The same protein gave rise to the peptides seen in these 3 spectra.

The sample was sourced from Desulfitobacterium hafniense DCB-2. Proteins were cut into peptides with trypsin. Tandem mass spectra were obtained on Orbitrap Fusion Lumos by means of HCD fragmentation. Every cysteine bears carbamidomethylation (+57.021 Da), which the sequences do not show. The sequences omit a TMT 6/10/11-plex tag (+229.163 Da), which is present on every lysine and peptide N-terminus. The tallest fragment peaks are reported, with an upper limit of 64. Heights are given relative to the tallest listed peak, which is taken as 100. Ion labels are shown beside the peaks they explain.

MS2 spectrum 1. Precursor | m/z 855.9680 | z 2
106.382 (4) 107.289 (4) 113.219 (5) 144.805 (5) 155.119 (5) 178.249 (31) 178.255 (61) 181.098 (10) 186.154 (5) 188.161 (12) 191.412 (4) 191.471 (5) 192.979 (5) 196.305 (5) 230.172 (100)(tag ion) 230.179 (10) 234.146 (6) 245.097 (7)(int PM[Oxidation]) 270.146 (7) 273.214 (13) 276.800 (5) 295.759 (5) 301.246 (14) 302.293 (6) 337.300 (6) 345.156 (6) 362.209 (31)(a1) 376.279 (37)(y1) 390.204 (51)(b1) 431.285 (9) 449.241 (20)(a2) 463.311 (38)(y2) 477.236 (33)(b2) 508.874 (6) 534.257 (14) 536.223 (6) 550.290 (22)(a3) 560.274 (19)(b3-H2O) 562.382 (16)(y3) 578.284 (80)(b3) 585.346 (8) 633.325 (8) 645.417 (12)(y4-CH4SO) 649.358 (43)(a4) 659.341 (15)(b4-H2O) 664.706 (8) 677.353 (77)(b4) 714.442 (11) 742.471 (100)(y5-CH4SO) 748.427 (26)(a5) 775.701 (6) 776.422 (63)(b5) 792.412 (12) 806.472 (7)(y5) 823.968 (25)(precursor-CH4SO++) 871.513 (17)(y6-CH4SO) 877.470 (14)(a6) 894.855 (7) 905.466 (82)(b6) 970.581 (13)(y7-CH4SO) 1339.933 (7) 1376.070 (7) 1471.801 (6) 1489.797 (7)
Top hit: CSTVVEPM[Oxidation]VSK (confident)

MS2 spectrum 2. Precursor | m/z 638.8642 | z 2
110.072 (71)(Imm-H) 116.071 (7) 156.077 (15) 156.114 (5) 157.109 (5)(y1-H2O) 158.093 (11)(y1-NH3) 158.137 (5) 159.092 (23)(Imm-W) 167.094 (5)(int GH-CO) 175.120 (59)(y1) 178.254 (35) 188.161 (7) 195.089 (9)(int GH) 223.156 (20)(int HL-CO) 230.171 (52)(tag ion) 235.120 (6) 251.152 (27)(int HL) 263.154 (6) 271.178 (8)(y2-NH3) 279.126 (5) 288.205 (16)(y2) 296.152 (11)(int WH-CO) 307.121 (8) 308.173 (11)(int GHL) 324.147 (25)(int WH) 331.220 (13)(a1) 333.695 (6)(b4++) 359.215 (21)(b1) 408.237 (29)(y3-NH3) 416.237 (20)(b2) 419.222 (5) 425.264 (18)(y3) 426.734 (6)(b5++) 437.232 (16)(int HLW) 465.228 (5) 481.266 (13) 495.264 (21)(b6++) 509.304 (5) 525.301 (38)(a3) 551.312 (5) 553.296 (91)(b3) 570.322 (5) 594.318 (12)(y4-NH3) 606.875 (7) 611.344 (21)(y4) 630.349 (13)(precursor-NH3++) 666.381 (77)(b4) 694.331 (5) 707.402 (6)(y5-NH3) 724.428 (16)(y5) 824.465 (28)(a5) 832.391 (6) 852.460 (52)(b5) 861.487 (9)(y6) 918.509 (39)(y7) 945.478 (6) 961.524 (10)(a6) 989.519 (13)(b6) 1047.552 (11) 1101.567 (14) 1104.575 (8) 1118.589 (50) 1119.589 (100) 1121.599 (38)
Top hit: EGHLWHLR (confident)

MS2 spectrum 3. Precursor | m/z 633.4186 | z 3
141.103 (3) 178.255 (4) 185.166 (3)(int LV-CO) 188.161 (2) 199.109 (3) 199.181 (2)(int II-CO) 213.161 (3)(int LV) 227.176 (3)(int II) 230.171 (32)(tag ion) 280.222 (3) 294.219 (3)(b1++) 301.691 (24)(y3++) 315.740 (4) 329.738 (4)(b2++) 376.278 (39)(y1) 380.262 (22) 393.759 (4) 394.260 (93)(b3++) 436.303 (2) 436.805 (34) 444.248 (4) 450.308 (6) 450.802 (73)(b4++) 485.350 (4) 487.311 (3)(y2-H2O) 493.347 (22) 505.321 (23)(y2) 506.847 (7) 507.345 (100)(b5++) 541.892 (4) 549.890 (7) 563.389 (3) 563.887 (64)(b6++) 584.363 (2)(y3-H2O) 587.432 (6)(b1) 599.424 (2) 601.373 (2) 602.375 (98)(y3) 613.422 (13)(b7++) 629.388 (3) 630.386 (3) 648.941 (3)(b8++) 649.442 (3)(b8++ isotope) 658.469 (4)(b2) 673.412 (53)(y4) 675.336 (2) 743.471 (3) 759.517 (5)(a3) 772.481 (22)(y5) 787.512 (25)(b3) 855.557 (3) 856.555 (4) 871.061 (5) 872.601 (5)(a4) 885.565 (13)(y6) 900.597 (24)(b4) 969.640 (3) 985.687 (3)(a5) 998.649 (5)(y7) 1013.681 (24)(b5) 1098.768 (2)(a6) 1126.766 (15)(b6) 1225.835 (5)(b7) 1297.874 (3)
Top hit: KAEIILVAPEK (confident)

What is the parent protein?
Valine--tRNA ligase (valS, B8FVG4).

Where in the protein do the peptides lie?
EGHLWHLR (199-206), CSTVVEPMVSK (351-361), KAEIILVAPEK (750-760).

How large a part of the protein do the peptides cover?
They cover 3% of the protein, 30 of its 881 residues.